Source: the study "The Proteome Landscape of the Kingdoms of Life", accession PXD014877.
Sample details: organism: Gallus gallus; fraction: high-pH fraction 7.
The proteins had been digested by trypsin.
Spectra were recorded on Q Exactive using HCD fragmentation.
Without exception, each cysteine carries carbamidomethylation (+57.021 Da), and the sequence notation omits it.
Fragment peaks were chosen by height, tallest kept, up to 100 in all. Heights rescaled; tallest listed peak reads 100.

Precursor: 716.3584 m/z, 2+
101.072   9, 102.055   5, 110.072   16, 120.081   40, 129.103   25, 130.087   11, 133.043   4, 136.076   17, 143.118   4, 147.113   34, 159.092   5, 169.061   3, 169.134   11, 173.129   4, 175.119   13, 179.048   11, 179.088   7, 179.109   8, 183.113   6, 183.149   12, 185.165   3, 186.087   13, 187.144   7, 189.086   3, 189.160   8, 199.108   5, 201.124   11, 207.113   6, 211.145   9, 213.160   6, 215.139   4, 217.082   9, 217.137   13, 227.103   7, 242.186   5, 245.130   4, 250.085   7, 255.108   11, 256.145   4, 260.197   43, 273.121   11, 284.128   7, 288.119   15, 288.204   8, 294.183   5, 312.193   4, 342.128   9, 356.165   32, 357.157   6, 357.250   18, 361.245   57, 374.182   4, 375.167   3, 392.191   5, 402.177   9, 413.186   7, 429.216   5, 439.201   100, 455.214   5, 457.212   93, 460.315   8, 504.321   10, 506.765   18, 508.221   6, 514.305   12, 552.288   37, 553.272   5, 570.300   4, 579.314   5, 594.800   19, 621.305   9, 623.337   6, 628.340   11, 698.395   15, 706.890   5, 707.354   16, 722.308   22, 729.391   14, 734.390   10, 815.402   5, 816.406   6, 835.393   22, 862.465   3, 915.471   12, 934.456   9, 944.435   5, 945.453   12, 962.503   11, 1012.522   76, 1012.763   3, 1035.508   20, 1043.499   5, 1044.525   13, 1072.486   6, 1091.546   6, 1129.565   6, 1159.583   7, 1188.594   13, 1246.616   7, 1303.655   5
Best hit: QGSFPWTNPELR [90%]
Monoisotopic mass: 1430.6943 Da | Share of listed intensity explained: 23% | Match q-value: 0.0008 | From protein: Zinc finger and BTB domain-containing protein 7A (ZBTB7A, O93567) | Residues: 168-179 | Protein's organism: Gallus gallus | Precursor neutral mass: 1430.702 Da | Cleavage: one end was not made by the enzyme | Residues whose order the peaks leave open: P9-E10
Fragment assignments:
101.072	a1
102.055	immonium E
120.081	immonium F
159.092	immonium W
169.061	b2-NH3
175.119	y1
186.087	b2
255.108	b3-H2O
273.121	b3
288.204	y2
402.177	b4-H2O
506.765	y8++
514.305	y4
628.340	y5
707.354	precursor-H2O++
729.391	y6
915.471	y7
1012.522	y8
1159.583	y9
1246.616	y10
1303.655	y11